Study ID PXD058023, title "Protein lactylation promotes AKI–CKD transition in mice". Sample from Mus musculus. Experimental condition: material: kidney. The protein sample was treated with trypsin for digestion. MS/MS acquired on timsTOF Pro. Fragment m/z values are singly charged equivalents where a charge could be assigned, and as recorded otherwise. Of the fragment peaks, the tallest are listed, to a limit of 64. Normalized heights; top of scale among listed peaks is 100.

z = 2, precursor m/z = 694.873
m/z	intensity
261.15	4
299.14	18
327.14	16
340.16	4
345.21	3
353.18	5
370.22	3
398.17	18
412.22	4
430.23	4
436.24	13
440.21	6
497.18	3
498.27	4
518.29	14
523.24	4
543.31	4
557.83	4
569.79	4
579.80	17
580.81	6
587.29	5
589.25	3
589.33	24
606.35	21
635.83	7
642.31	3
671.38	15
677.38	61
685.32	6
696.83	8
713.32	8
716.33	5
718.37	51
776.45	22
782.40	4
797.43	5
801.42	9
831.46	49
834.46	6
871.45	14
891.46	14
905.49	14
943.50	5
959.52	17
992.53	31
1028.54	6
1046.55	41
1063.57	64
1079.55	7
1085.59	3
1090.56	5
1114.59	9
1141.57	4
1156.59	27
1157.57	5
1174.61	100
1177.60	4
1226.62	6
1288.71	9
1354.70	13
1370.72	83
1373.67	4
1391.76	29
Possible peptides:
1) TLQSQLEAK[hydroxyisobutyryl]ER [90%]
PTMs: hydroxyisobutyrylation on K9
Molecular formula: C58H101N17O22
Monoisotopic mass: 1387.7307 Da
Explained intensity: 39%
Backbone bonds with an ion: 8 of 10
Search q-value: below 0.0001
Taxon: Mus musculus
Observed mass: 1387.731 Da
Residues the ladder does not order: T1-L2, E10-R11
Peak assignments: 1174.61 y9, 718.37 y5, 831.46 y6, 1046.55 y8, 1156.59 y9-H2O, 589.33 y4, 959.52 y7, 671.38 b6, 871.45 b8, 518.29 y3, 635.83 y10-NH3++, 1028.54 y8-H2O, 1157.57 y9-NH3, 782.40 b7-H2O, 412.22 b4-H2O, 430.23 b4, 1085.59 b9